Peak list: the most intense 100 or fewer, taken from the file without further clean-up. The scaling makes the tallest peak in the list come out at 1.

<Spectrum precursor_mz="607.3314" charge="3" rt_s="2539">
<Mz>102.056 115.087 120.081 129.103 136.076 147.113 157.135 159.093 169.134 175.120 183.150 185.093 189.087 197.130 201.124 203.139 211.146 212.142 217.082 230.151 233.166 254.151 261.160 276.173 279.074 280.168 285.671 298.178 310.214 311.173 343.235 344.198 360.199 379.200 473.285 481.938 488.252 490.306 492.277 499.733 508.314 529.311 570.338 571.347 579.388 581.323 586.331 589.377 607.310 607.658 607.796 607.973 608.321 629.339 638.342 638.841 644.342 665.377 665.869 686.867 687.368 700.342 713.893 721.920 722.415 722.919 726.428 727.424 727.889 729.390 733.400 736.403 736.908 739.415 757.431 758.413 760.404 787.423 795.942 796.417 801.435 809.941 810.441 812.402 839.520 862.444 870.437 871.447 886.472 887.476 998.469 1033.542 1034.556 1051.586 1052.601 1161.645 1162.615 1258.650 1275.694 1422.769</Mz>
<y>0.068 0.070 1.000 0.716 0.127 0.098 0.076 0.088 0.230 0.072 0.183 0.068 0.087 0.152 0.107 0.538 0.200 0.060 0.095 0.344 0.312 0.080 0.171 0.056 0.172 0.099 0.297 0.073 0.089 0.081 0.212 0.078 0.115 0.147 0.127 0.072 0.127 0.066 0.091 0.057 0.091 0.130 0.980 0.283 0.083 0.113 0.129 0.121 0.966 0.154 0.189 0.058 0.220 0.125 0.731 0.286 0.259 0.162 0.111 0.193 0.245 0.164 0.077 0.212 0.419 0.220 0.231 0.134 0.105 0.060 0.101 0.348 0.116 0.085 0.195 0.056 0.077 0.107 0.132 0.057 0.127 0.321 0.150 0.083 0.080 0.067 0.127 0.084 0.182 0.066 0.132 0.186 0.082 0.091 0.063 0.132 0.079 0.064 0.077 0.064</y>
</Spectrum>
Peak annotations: y1 +R = 175.12, y3 +GQ = 360.20, y4 +L = 473.29, y5 +P = 570.34, y5++ = 285.67, y7 +GV = 726.43, y8 +I = 839.52, y10 +PD = 1051.59, b4 = 379.20, b5 +L = 492.28, a3 = 254.15, Y immonium = 136.08
Best match: (-17.03)-QGIPLYNPDIGVPLGQR
ID confidence: 0.99
Calculated mass: 1818.9628 Da | Backbone bonds with an ion: 9 of 16 | Source protein: Methyl-coenzyme M reductase subunit alpha (mcrA, Q6LWZ5) | Residues: 55-71

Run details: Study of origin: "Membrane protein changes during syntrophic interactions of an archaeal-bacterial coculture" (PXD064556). Organisms in this study: Nitratidesulfovibrio vulgaris str. Hildenborough and Methanococcus maripaludis S2. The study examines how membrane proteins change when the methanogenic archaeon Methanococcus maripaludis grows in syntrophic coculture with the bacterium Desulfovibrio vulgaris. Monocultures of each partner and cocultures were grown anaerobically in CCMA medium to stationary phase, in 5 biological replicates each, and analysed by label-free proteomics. Sample conditions: treatment: monoculture; material: whole cells; medium: CCMA medium, anaerobic, 37 °C; time: stationary phase. Proteins were subjected to digestion with trypsin. Fragmentation was carried out by HCD, with Orbitrap Exploris 480 as the instrument.